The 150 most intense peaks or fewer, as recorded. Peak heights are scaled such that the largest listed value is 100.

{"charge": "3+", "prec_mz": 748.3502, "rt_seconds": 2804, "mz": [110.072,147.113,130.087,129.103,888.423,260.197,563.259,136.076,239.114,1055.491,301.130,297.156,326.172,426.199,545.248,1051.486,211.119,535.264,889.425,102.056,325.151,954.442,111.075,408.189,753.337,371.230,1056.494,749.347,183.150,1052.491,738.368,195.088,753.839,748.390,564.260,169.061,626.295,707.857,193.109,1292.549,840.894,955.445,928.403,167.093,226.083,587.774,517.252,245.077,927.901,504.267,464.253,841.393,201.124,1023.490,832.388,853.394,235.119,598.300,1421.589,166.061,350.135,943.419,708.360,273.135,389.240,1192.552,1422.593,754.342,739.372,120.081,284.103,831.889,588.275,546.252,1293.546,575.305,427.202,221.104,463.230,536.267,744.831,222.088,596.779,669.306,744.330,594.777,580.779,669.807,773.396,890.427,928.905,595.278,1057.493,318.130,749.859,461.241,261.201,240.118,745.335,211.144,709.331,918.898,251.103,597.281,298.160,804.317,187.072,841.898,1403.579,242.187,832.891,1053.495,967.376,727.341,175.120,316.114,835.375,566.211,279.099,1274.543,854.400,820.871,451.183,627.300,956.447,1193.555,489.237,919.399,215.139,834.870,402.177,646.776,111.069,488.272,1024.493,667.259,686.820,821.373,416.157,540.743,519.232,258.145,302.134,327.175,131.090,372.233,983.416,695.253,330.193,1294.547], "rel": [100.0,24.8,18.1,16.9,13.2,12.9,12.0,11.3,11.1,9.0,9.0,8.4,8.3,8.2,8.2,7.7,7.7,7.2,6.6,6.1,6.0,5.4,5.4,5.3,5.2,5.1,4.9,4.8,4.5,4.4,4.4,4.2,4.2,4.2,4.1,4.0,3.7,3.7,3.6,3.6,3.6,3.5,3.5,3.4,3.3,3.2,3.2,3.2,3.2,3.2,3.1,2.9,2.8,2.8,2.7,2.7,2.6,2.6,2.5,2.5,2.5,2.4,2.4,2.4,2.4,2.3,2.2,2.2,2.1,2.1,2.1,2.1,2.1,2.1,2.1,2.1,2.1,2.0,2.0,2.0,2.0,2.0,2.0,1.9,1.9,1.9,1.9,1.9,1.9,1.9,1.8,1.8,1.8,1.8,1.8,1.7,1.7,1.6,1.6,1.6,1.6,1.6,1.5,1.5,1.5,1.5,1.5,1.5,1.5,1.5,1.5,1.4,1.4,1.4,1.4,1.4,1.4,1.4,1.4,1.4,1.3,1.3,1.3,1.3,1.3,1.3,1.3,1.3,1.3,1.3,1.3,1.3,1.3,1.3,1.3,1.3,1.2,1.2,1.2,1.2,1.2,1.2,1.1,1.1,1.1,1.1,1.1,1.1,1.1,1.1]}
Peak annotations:
y1 +K: 147.113
y2 +I: 260.197
y3 +E: 389.240
y4 +D: 504.267
y5 +A: 575.305
y6 +Y: 738.368
y7 +D: 853.394
y8 +T: 954.442
y9 +T: 1055.491
y10 +H: 1192.552
y10(2+): 596.779
y14(2+): 840.894
b2 +AN[Ammonia-loss]: 169.061
b3 +G: 226.083
b4 +V: 325.151
b5 +T: 426.199
b6 +H: 563.259
b8 +PI: 773.396
b9 +D: 888.423
b10 +Y: 1051.486
b11(2+) +H: 594.777
b14(2+) +TTD: 753.337
b15(2+) +Y: 834.870
b17(2+) +AD: 927.901
y1-18: 129.103
y1-17: 130.087
y2-18: 242.187
y3-18: 371.230
y10-18(2+): 587.774
y11-18(2+): 669.306
y14-18(2+): 831.889
b5-18: 408.189
b6-18: 545.248
b13-18(2+): 686.820
b14-18(2+): 744.330
b14-17(2+): 744.831
b17-18(2+): 918.898
b18-18(2+): 983.416
a4: 297.156
a6: 535.264
a10: 1023.490
internal-PI-28: 183.150
internal-AD: 187.072
internal-VT: 201.124
internal-TH-28: 211.119
internal-PI: 211.144
internal-TH-18: 221.104
internal-HP: 235.119
internal-TH: 239.114
internal-DE: 245.077
internal-DY-28: 251.103
internal-GVT: 258.145
internal-YH-28: 273.135
internal-DY: 279.099
internal-YH: 301.130
internal-ADE: 316.114
internal-TTD: 318.130
internal-PID: 326.172
internal-DYA: 350.135
internal-YHT: 402.177
internal-DYH: 416.157
internal-TDYA: 451.183
internal-HPID: 463.230
internal-PIDY: 489.237
internal-PIDYH: 626.295
internal-PIDYHT: 727.341
imm. E: 102.056
imm. H: 110.072
imm. Y: 136.076
imm. H isotope: 111.075
y1-17 isotope: 131.090
internal-TH isotope: 240.118
y2 isotope: 261.201
a4 isotope: 298.160
internal-YH isotope: 302.134
internal-PID isotope: 327.175
y3-18 isotope: 372.233
b5 isotope: 427.202
a6 isotope: 536.267
b6-18 isotope: 546.252
b6 isotope: 564.260
y10-18(2+) isotope: 588.275
b11(2+) isotope: 595.278
y10(2+) isotope: 597.281
internal-PIDYH isotope: 627.300
y11-18(2+) isotope: 669.807
y6 isotope: 739.372
b14-17(2+) isotope: 745.335
b14(2+) isotope: 753.839
b14(2+) 2nd isotope: 754.342
y14-18(2+) isotope: 832.388
y14-18(2+) 2nd isotope: 832.891
b15(2+) isotope: 835.375
y14(2+) isotope: 841.393
y14(2+) 2nd isotope: 841.898
y7 isotope: 854.400
b9 isotope: 889.425
b9 2nd isotope: 890.427
b17-18(2+) isotope: 919.399
b17(2+) isotope: 928.403
b17(2+) 2nd isotope: 928.905
y8 isotope: 955.445
y8 2nd isotope: 956.447
a10 isotope: 1024.493
b10 isotope: 1052.491
b10 2nd isotope: 1053.495
y9 isotope: 1056.494
y9 2nd isotope: 1057.493
y10 isotope: 1193.555
Call: AN[Ammonia-loss]GVTHPIDYHTTDYADEIK, 0.70
Measured neutral mass: 2242.029 Da

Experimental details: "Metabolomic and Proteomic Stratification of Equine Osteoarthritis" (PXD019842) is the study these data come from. The sample comes from Equus caballus. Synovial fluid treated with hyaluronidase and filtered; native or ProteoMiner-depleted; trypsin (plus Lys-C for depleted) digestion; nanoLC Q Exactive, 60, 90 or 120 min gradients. The sample: material: synovial fluid; extract: ProteoMiner depleted. The protein sample was treated with trypsin for digestion. Spectra from Q Exactive.